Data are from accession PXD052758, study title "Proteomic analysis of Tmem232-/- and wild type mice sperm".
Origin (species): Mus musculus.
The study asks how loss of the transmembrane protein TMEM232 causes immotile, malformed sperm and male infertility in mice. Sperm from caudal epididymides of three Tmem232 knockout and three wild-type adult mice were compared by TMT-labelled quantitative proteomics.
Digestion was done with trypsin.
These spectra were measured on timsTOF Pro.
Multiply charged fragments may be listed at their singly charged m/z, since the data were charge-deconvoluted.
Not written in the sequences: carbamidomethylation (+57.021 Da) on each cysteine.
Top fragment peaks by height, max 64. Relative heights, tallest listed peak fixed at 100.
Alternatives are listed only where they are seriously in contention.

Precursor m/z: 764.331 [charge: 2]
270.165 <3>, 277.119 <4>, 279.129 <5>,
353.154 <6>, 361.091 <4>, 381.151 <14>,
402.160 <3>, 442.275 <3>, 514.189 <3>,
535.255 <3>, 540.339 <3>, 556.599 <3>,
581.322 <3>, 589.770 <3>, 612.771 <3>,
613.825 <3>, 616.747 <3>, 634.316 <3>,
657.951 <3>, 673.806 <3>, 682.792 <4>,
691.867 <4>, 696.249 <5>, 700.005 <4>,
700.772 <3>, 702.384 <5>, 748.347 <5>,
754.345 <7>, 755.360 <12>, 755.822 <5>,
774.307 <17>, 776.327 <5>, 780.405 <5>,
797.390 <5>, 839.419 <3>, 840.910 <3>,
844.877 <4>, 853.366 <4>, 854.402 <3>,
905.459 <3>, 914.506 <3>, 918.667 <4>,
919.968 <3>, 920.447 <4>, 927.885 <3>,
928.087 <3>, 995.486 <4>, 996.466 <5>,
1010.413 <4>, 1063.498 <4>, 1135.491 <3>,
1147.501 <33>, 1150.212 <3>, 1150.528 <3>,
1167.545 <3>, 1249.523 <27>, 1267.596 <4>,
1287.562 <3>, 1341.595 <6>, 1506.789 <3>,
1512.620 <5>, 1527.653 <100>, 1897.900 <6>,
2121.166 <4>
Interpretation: DAGHPLYPFNDPY with a sodium ion in place of a proton (+21.982 Da); the site is not settled, 35%
Observed mass: 1526.647 Da
Interpreted peaks: prec 1527.653; y9 1147.501; b11 1249.523; y6 774.307; b4 381.151; b7 754.345; y11 1341.595; a4 353.154; y2 279.129; prec-NH3(2+) 755.822; b11-NH3(2+) 616.747